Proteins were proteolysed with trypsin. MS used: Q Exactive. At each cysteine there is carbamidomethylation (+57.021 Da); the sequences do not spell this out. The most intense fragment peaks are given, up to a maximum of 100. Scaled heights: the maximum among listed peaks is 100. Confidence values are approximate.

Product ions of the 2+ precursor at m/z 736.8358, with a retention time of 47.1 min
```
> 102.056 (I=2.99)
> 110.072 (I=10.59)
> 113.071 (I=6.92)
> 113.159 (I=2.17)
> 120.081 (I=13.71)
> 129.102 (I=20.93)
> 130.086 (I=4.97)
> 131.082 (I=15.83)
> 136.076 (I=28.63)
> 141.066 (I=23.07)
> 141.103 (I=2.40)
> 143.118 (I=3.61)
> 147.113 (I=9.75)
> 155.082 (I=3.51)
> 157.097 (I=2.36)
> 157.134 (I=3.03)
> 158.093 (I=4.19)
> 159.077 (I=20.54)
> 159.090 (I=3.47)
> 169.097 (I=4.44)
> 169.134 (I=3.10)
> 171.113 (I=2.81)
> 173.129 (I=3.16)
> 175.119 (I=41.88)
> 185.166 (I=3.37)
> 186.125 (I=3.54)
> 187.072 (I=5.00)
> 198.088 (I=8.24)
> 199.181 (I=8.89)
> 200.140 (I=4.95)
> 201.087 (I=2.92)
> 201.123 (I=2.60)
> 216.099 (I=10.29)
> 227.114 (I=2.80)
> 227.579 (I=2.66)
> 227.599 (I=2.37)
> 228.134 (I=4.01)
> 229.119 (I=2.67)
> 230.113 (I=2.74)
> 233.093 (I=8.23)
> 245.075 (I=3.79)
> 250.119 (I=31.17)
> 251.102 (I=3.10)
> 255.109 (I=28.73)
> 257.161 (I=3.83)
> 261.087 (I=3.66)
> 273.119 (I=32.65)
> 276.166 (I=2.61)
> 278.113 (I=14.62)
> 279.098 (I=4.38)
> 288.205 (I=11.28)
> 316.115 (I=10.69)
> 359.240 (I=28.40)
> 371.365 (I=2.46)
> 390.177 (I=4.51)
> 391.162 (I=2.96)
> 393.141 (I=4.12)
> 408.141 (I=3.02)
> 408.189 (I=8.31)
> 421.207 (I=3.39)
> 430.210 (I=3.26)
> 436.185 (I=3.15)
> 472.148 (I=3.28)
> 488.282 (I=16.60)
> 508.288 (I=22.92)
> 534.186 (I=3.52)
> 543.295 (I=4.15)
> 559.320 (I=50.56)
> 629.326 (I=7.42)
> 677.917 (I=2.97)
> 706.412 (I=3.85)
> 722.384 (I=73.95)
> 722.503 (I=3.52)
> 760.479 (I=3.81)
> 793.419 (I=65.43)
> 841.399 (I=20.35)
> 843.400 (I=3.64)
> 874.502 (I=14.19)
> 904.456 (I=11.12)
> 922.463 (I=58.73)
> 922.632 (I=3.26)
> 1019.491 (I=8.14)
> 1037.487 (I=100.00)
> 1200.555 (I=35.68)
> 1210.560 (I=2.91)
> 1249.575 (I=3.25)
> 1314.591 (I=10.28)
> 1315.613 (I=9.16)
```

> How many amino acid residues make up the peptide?
It has 13 residues.

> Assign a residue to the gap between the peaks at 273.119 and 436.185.
Difference 163.066, in line with tyrosine (Y) (residue mass 163.063).

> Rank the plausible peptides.
GTNYDEAYAEALR (prob. 99%)

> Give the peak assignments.
y1 175.12, y2 288.21, y3 359.24, y4 488.28, y5 559.32, y6 722.38, y7 793.42, y8 922.46, y9 1037.49, y10 1200.56, y11 1314.59, b2 159.08, b3 273.12, b4 436.19, y1-NH3 158.09, y8-H2O 904.46, b2-H2O 141.07, b3-H2O 255.11, b5-NH3 534.19, a2 131.08, a4 408.19, int TN-H2O 198.09, int EA 201.09, int TN 216.10, int DE 245.08, int NY-CO 250.12, int YD-CO 251.10, int NY 278.11, int YD 279.10, int DEA 316.12, int NYD 393.14, int YDE 408.14, imm. E 102.06, imm. Y 136.08